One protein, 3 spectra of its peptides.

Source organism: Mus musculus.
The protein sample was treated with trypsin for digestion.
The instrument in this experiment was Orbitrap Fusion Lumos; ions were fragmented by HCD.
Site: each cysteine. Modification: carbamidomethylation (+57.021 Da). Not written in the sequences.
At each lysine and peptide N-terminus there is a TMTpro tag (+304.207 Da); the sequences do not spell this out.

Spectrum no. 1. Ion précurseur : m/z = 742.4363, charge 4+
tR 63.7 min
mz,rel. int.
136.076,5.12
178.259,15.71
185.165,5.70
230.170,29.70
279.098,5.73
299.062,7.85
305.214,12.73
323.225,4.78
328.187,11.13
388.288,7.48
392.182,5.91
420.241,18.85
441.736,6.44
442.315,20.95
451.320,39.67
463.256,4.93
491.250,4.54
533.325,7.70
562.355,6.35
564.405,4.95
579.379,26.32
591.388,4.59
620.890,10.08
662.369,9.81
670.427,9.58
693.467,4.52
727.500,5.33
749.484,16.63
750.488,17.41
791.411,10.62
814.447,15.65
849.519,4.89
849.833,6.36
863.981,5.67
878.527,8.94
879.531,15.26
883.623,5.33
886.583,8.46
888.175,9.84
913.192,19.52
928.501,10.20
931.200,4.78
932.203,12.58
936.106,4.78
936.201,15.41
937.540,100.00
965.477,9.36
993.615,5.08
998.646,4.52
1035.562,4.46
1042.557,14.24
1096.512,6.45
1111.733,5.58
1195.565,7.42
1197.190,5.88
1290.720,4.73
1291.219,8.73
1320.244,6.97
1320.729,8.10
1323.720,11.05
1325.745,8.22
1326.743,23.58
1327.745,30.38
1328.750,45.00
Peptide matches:
#1 DIEESSMVKVELDKK (prob. 99%)
Assigned peaks:
* 305.214 = tag ion
* 420.241 = b1
* 442.315 = y2 2+
* 451.320 = y1
* 533.325 = b2
* 591.388 = y7 3+
* 620.890 = y5 2+
* 662.369 = b3
* 670.427 = y6 2+
* 791.411 = b4
* 814.447 = b9 2+
* 849.833 = y14 3+
* 863.981 = b10 2+
* 883.623 = y2
* 886.583 = y7 2+
* 928.501 = b11 2+
* 936.106 = y8 2+
* 965.477 = b6
* 998.646 = y3
* 1042.557 = b13 2+
* 1096.512 = b7
* 1111.733 = y4

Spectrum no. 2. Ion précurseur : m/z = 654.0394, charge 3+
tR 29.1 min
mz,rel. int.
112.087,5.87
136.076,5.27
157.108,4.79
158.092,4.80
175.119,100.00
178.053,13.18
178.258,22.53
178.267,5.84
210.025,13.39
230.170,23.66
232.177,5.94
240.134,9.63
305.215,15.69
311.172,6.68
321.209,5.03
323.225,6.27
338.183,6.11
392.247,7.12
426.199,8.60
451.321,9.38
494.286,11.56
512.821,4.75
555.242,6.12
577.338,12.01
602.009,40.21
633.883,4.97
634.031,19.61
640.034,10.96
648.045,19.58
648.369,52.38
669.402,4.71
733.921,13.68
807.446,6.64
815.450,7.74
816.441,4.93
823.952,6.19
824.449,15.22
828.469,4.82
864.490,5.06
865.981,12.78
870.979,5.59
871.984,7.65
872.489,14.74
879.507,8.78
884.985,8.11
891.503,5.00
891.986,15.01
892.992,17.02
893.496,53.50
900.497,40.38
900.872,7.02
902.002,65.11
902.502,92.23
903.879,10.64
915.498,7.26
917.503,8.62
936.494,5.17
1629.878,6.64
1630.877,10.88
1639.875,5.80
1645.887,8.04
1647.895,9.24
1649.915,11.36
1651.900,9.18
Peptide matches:
#1 SAKEEIAEYRR (prob. 90%)
Assigned peaks:
* 112.087 = Imm-R-NH3
* 136.076 = Imm-Y
* 157.108 = y1-H2O
* 158.092 = y1-NH3
* 175.119 = y1
* 305.215 = tag ion
* 392.247 = b1
* 494.286 = y3
* 512.821 = b4 2+
* 577.338 = b5 2+
* 633.883 = b6 2+
* 648.045 = p-H2O 3+
* 648.369 = p-NH3 3+
* 669.402 = b7 2+
* 733.921 = b8 2+
* 807.446 = y6
* 815.450 = b9 2+
* 884.985 = b10-NH3 2+
* 893.496 = b10 2+
* 936.494 = y7
* 1629.878 = b9
* 1630.877 = b9 iso1

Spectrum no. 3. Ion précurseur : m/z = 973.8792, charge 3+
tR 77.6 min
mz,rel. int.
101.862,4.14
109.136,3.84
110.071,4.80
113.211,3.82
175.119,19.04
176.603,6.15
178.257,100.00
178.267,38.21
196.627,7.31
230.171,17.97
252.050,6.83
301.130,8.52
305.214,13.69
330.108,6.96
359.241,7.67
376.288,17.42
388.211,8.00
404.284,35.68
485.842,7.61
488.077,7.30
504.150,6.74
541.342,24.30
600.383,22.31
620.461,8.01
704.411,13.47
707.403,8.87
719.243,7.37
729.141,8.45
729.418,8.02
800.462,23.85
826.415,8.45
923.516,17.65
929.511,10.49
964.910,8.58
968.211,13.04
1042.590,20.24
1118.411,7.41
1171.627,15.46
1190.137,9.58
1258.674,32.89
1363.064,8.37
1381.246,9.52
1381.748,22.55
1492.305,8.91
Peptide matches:
#1 VHYLEQQNKEIEAEIQALR (prob. 99%)
Assigned peaks:
* 110.071 = Imm-H
* 175.119 = y1
* 301.130 = int HY
* 305.214 = tag ion
* 359.241 = y3
* 376.288 = a1
* 404.284 = b1
* 541.342 = b2
* 600.383 = y5
* 704.411 = b3
* 729.418 = y6
* 800.462 = y7
* 923.516 = y13 2+
* 929.511 = y8
* 968.211 = p-NH3 3+
* 1042.590 = y9
* 1171.627 = y10
* 1190.137 = y17 2+
* 1258.674 = y18 2+

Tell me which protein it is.
Neurofilament medium polypeptide (Nefm, P08553).

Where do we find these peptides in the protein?
VHYLEQQNKEIEAEIQALR (117-135), DIEESSMVKVELDKK (207-221), SAKEEIAEYRR (310-320).

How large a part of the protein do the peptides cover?
Sequence coverage is 5% (45 of 848 residues).